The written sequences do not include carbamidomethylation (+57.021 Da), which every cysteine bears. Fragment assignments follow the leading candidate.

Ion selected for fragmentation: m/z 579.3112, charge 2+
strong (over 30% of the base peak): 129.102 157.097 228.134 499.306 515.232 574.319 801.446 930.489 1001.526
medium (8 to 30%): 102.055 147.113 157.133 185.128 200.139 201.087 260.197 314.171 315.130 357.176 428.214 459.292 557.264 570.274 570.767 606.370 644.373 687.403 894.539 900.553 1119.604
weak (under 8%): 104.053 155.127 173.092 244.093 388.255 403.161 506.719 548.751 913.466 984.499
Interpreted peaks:
147.113	y1
260.197	y2
388.255	y3
459.292	y4
574.319	y5
687.403	y6
801.446	y7
930.489	y8
1001.526	y9
157.097	b1
228.134	b2
357.176	b3
913.466	y8-NH3
984.499	y9-NH3
129.102	a1
200.139	a2
173.092	internal AE-CO
201.087	internal AE
244.093	internal EN
315.130	internal AEN
428.214	internal AENI
102.055	E immonium
First choice: [+43.0058]-LAENIDAQLK
How sure: 99%
Explained intensity: 68%
Measured neutral mass: 1156.608 Da

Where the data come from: Taxon: Homo sapiens. Sample conditions: material: cells; strain: 143B.TK- and its rho0 derivative (mixed); method: SILAC labelling, Q Exactive; silac mix: rho0 cells versus parental 143B.TK- cells. Proteins were proteolysed with trypsin. MS/MS fragmentation: HCD.